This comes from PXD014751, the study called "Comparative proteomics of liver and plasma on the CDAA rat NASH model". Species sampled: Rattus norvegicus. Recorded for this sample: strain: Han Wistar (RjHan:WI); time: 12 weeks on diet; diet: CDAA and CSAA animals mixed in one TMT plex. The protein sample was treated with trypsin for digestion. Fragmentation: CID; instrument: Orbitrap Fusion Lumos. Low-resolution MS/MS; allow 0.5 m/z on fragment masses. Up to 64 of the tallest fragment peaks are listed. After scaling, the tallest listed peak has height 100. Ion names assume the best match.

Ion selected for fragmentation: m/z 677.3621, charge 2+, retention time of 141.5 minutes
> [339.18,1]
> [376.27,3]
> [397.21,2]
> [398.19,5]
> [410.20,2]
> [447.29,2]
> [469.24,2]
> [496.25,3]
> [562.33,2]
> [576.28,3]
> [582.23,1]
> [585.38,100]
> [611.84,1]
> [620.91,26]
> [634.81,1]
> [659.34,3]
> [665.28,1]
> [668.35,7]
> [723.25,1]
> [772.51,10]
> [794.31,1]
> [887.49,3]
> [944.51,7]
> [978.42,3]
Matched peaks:
376.27 y1
447.29 y2
562.33 y3
772.51 y5
887.49 y6
944.51 y7
585.38 y10²⁺
620.91 y11²⁺
339.18 b4
410.20 b5
582.23 b7
978.42 b11
576.28 y10-H2O²⁺
668.35 parent-H2O²⁺
Putative IDs:
1. (ac)-AAPGAGDPLDAK(tmt) (0.99)
Chemical formula: C56[13C]4H97N14[15N]O20
Calculated mass: 1352.7139 Da
Share of listed intensity explained: 89%
Cleavages seen: 9 of 11
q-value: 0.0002
Taxon: Rattus norvegicus
Precursor neutral mass: 1352.710 Da